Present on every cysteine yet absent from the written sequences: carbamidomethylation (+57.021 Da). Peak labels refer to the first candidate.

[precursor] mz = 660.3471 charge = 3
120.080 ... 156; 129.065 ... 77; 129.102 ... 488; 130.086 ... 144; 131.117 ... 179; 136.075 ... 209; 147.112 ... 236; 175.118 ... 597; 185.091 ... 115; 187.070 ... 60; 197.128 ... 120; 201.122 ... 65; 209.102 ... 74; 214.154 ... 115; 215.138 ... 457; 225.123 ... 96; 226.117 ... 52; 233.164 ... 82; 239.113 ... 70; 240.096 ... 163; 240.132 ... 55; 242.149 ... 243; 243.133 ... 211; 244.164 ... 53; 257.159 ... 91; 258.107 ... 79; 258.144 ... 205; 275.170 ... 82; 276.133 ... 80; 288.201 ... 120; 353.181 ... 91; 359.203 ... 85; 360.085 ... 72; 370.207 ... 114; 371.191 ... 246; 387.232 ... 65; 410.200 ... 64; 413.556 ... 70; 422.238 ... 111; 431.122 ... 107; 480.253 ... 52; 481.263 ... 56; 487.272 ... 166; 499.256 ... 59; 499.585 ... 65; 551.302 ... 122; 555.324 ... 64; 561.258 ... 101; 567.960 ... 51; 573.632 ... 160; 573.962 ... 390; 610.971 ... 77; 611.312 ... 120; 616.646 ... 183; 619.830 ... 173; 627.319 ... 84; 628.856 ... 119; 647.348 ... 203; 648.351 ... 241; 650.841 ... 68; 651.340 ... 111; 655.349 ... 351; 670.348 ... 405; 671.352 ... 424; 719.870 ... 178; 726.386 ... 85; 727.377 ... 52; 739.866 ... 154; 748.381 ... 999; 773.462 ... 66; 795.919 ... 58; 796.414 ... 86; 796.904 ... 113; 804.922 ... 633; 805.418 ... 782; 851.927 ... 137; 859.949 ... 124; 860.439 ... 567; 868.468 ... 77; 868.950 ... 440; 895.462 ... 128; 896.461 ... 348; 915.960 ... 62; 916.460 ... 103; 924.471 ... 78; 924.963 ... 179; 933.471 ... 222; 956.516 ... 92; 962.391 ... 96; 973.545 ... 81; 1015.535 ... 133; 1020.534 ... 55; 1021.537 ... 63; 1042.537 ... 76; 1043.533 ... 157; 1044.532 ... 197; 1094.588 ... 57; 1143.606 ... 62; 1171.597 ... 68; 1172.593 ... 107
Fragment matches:
175.118 → y1 +R
773.462 → y6
387.232 → y6^2+
973.545 → y8 +AE
487.272 → y8^2+
551.302 → y9^2+ +Q
619.830 → y10^2+ +H
655.349 → y11^2+ +A
719.870 → y12^2+ +E
748.381 → y13^2+ +G
804.922 → y14^2+ +L
868.950 → y15^2+ +Q
933.471 → y16^2+ +Q(deam)
243.133 → b2 +LQ(deam)
371.191 → b3 +Q
956.516 → y8-17
611.312 → y10-17^2+
739.866 → y13-17^2+
795.919 → y14-18^2+
796.414 → y14-17^2+
859.949 → y15-18^2+
860.439 → y15-17^2+
924.471 → y16-18^2+
924.963 → y16-17^2+
225.123 → b2-18
353.181 → b3-18
215.138 → a2
187.070 → int GE
209.102 → int AH
214.154 → int QL-28
242.149 → int QL
258.107 → int Q(deam)Q
805.418 → y14^2+ isotope
Top hit: LQ(deam)QLGEAHQAETEVLRR (confidence 0.90); or LQQLGEAHQAETEVLRR as its M+1 isotope (confidence 0.05)
Either deamidation, or the instrument picked a heavier isotope.
Mods: deamidation on Q2; Molecular formula: C83H139N27O29; Calculated monoisotopic mass: 1978.0232 Da; Mass error: -1.9 ppm; Explained intensity: 48%; Observed mass: 1978.019 Da

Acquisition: The sample was obtained from Homo sapiens. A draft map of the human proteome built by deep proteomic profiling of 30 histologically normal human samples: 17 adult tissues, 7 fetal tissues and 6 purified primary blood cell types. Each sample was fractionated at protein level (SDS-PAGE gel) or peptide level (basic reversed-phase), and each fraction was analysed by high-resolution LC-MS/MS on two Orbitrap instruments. Experimental condition: clinical group: histologically normal; time: fetal; material: heart; extract: basic reversed-phase peptide fractionation; method: basic reversed-phase fractionation, LTQ Orbitrap Elite; fraction: 29. The peptides result from digestion with trypsin. Acquired with HCD fragmentation.